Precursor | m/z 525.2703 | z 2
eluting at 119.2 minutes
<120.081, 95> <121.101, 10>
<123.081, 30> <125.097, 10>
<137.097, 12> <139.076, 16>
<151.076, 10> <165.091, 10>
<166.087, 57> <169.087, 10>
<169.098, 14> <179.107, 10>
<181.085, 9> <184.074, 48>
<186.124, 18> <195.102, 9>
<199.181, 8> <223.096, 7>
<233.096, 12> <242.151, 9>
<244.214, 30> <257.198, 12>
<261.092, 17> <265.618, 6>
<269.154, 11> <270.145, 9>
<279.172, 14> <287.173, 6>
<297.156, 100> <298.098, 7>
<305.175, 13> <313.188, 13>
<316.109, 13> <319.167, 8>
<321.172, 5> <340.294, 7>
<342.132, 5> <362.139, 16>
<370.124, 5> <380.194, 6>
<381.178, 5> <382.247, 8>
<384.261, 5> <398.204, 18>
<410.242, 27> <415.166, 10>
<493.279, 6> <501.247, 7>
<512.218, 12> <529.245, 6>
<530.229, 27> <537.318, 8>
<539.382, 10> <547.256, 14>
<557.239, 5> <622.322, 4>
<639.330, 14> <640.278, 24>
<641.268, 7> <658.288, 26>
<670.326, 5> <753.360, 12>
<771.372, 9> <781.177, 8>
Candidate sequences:
1. METPAQLLF (99%)
Mass error: -0.3 ppm | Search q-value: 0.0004 | Order not fixed by the main ion series: M1-E2, P4-A5
What each peak is:
mz,ion
120.081,Imm-F
166.087,y1
233.096,a2
261.092,b2
270.145,int(TPA)
279.172,y2
297.156,int(PAQ)
313.188,int(AQL)
362.139,b3
398.204,int(TPAQ)
410.242,int(PAQL)
512.218,b5-H2O
530.229,b5
640.278,b6-H2O
641.268,b6-NH3
658.288,b6
753.360,b7-H2O
771.372,b7

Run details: The material is from Homo sapiens. Recorded for this sample: material: lung tumor tissue; clinical group: non-small cell lung carcinoma; extract: MHC class I immunoprecipitation (W6/32), eluted peptides. The peptides were analyzed without enzymatic digestion. Instrument: orbitrap.